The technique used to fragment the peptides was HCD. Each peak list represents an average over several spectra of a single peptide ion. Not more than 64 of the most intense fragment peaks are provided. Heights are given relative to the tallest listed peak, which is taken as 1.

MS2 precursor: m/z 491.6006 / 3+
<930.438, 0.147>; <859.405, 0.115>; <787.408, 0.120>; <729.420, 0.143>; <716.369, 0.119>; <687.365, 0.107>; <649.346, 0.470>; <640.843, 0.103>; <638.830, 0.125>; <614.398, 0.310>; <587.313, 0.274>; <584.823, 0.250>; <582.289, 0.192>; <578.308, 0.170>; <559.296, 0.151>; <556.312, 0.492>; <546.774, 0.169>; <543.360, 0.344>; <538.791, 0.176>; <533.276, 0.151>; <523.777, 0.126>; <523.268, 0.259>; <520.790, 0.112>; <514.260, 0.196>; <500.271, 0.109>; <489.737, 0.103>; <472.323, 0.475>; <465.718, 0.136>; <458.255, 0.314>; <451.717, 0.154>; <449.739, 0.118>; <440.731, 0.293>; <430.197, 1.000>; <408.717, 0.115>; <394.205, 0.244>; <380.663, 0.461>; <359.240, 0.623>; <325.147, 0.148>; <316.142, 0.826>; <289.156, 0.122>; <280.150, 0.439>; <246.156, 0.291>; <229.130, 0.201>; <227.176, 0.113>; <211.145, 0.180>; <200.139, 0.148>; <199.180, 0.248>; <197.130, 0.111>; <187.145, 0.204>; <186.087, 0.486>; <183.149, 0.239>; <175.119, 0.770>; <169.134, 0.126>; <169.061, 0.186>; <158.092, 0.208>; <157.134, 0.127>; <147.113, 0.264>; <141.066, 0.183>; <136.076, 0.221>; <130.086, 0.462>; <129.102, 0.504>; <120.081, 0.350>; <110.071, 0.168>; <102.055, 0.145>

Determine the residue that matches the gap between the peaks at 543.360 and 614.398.
Spacing 71.038 -> alanine (A), residue mass 71.037.

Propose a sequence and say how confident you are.
VPLAPDIDAAIIAR, carrying a potassium ion in place of a proton (+37.956 Da) at an undetermined site [99%]

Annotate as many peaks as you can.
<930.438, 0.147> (b9); <859.405, 0.115> (b8); <787.408, 0.120> (none); <729.420, 0.143> (y7); <716.369, 0.119> (none); <687.365, 0.107> (y13 2+); <649.346, 0.470> (none); <640.843, 0.103> (none); <638.830, 0.125> (y12 2+); <614.398, 0.310> (y6); <587.313, 0.274> (none); <584.823, 0.250> (none); <582.289, 0.192> (y11 2+); <578.308, 0.170> (none); <559.296, 0.151> (none); <556.312, 0.492> (none); <546.774, 0.169> (y10 2+); <543.360, 0.344> (y5); <538.791, 0.176> (none); <533.276, 0.151> (none); <523.777, 0.126> (none); <523.268, 0.259> (none); <520.790, 0.112> (none); <514.260, 0.196> (none); <500.271, 0.109> (none); <489.737, 0.103> (y9-NH3 2+); <472.323, 0.475> (y4); <465.718, 0.136> (none); <458.255, 0.314> (none); <451.717, 0.154> (none); <449.739, 0.118> (none); <440.731, 0.293> (none); <430.197, 1.000> (none); <408.717, 0.115> (none); <394.205, 0.244> (none); <380.663, 0.461> (none); <359.240, 0.623> (y3); <325.147, 0.148> (none); <316.142, 0.826> (none); <289.156, 0.122> (none); <280.150, 0.439> (none); <246.156, 0.291> (y2); <229.130, 0.201> (y2-NH3); <227.176, 0.113> (none); <211.145, 0.180> (none); <200.139, 0.148> (none); <199.180, 0.248> (none); <197.130, 0.111> (b2); <187.145, 0.204> (none); <186.087, 0.486> (none); <183.149, 0.239> (none); <175.119, 0.770> (y1); <169.134, 0.126> (a2); <169.061, 0.186> (none); <158.092, 0.208> (y1-NH3); <157.134, 0.127> (none); <147.113, 0.264> (none); <141.066, 0.183> (none); <136.076, 0.221> (none); <130.086, 0.462> (none); <129.102, 0.504> (none); <120.081, 0.350> (none); <110.071, 0.168> (none); <102.055, 0.145> (none)